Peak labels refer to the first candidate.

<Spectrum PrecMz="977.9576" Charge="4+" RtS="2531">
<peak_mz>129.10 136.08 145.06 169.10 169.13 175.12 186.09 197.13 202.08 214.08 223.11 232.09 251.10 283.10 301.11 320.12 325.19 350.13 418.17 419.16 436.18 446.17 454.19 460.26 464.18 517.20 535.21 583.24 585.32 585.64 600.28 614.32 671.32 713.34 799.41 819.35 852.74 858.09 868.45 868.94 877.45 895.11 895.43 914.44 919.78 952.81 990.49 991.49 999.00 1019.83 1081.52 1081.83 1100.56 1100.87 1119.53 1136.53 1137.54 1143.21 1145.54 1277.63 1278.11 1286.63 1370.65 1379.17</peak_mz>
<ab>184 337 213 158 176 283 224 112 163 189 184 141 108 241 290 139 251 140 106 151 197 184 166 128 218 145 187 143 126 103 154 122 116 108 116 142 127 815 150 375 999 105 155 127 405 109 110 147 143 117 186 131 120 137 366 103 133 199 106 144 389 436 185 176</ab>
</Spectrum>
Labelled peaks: 175.12 y1 +R, 460.26 y3 +RE, 614.32 y10(2+), 877.45 y14(2+), 999.00 y17(2+) +AGD, 1286.63 y22(2+), 858.09 y22(3+), 1379.17 y24(2+) +GQ, 919.78 y24(3+), 952.81 y25(3+) +V, 1019.83 y27(3+) +SN, 1081.52 y29(3+) +GQ, 1119.53 y31(3+) +GG, 1143.21 y32(3+) +A, 145.06 b2 +SG, 232.09 b3 +S, 799.41 y6-NH3, 868.45 y14-H2O(2+), 868.94 y14-NH3(2+), 990.49 y17-NH3(2+), 1136.53 y19-NH3(2+), 1277.63 y22-H2O(2+), 1278.11 y22-NH3(2+), 1370.65 y24-NH3(2+), 214.08 b3-H2O, 301.11 b4-H2O, 464.18 b5-H2O, 535.21 b6-H2O, 186.09 int GQ, 202.08 int SN, 223.11 int SY-CO, 251.10 int SY, 136.08 imm. Y
Likeliest peptide: SGSSYAGGGQSNVGQPSVYEAGDQRNQPQSVLNERER (90%)
PTMs: none; Intensity explained: 65%; Backbone bonds with an ion: 14 of 36; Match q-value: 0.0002

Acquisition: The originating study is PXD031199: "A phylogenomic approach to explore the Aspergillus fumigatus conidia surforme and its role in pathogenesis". Conditions of this sample: material: conidial surface peptides (trypsin shaving); medium: potato dextrose agar. The sample was digested using trypsin. Acquisition was done on Q Exactive HF.